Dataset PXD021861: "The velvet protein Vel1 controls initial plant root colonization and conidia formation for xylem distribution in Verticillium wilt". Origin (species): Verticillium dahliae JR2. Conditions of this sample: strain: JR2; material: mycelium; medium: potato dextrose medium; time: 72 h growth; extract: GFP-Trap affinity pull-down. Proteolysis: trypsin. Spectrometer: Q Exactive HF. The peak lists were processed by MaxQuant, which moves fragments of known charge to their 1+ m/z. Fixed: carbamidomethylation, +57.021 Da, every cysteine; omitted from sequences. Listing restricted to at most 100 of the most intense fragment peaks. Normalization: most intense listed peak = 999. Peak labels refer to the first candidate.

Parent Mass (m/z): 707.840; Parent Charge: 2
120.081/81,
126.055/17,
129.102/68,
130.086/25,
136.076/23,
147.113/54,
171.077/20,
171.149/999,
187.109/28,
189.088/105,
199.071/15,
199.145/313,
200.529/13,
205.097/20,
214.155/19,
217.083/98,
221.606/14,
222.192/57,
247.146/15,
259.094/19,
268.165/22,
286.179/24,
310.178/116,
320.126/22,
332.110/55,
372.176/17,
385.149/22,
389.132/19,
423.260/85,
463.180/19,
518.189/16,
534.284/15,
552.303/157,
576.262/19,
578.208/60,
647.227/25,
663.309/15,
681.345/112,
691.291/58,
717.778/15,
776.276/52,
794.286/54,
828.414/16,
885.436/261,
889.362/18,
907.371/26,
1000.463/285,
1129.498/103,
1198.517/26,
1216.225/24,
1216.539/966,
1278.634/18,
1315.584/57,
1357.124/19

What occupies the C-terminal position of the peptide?
Residue: lysine (K).

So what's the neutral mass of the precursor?
Mass (neutral) 1413.665 Da, computed as (m/z − 1.00728) × 2.

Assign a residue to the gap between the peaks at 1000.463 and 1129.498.
The step is 129.035; glutamate (E) has residue mass 129.043 and matches it.

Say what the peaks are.
147.113 = y1 +K; 310.178 = y2 +Y; 423.260 = y3 +L; 552.303 = y4 +E; 681.345 = y5 +E; 828.414 = y6 +F; 885.436 = y7 +G; 1000.463 = y8 +D; 1129.498 = y9 +E; 1216.539 = y10 +S; 199.145 = b2 +VV; 286.179 = b3 +S; 129.102 = y1-18; 130.086 = y1-17; 1198.517 = y10-18; 268.165 = b3-18; 171.149 = a2; 187.109 = internal VS; 189.088 = internal SE-28; 199.071 = internal SE-18; 205.097 = internal GF; 217.083 = internal SE; 259.094 = internal EE; 320.126 = internal DGF; 332.110 = internal SED; 372.176 = internal EEL; 389.132 = internal SEDG; 463.180 = internal GFEE; 120.081 = imm F; 136.076 = imm Y

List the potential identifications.
- VVSEDGFEELYK - high

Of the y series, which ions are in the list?
y1, y2, y3, y4, y5, y6, y7, y8, y9 and y10.